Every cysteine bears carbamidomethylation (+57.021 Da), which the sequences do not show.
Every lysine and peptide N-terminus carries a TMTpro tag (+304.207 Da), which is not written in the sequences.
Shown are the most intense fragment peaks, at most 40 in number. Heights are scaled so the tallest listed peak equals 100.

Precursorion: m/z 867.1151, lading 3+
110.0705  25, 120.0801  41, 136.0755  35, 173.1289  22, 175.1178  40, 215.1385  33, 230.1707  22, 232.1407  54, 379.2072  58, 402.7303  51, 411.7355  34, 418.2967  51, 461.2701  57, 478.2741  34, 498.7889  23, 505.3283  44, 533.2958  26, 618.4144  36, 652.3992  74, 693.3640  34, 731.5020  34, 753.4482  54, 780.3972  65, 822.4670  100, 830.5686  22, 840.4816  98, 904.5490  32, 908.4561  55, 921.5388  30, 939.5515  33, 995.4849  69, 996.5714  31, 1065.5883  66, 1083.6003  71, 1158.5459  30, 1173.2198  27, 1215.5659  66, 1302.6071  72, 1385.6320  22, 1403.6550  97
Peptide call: LSFTSVGSITSGYSQSSQVFGR (prob. 0.99)
Modifications: only the fixed ones; Chemical formula: C108[13C]7H180N28[15N]2O38; Calculated monoisotopic mass: 2598.3250 Da; Mass error: -0.6 ppm; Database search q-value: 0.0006; Species: Homo sapiens; Neutral mass: 2598.323 Da; Order not shown by the fragments: S17-Q18
Identified fragments:
822.4670  b5-H2O
840.4816  b5
1403.6550  y13
652.3992  b3
1302.6071  y12
1083.6003  b8
995.4849  y9
1065.5883  b8-H2O
1215.5659  y11
780.3972  y7
379.2072  y3
908.4561  y8
232.1407  y2
753.4482  b4
418.2967  b1
505.3283  b2
120.0801  Imm-F
175.1178  y1
136.0755  Imm-Y
693.3640  y6
478.2741  y4
939.5515  b6
215.1385  int IT
996.5714  b7
1158.5459  y10
921.5388  b6-H2O
1385.6320  y13-H2O

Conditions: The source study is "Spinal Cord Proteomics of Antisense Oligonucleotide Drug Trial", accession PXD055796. Species: Homo sapiens. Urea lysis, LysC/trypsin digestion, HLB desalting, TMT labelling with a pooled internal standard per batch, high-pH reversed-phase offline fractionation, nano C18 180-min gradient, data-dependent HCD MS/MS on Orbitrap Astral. Recorded for this sample: run type: fraction series; material: spinal cord tissue; extract: high-pH reversed-phase peptide fraction; fraction: 25. Proteins were subjected to digestion with trypsin. Run on Orbitrap Astral, fragmented with HCD.